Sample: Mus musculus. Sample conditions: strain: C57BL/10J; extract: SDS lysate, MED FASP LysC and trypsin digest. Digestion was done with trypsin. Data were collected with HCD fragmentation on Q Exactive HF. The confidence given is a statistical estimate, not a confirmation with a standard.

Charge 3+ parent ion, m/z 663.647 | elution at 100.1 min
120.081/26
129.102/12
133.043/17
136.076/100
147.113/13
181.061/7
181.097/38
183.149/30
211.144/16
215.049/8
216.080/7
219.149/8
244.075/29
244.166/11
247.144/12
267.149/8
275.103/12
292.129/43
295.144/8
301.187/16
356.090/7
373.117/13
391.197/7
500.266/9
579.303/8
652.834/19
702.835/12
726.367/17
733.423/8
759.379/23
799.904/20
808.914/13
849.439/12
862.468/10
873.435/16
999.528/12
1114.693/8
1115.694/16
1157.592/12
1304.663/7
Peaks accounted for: nothing assigned
Candidate peptides: no reliable match